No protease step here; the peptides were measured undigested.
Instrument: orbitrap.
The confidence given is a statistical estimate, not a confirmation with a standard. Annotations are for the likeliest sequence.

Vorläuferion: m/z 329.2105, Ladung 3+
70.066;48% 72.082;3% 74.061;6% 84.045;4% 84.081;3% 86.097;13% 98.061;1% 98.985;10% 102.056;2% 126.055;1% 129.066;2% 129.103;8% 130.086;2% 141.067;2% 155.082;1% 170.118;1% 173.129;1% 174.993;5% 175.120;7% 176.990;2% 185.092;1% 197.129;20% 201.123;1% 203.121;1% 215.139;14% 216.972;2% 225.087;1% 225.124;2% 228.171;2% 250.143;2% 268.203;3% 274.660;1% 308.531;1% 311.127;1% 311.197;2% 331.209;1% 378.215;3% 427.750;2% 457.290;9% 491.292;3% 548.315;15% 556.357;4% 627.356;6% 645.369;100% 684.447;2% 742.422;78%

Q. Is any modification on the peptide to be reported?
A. Nope.

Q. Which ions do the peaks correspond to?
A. 70.066 = imm(P), 72.082 = imm(V), 74.061 = a1, 84.081 = imm(K-NH3), 175.120 = y1, 185.092 = b2-H2O, 457.290 = y4, 556.357 = y5, 684.447 = y6

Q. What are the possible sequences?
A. {"TTVKVPGKR": "99%"}

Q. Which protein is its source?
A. Arf-GAP with GTPase, ANK repeat and PH domain-containing protein 1 (AGAP1, Q9UPQ3), residues 401 to 409 (shared; other genes: 2).

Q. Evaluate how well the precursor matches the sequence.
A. Error in ppm: +1.7 (calculated m/z 329.2099).

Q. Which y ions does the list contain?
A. y1, y4, y5 and y6.

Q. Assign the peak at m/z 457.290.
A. What appears at m/z 457.290 is y4, namely the last 4 residues (PGKR), charge 1+.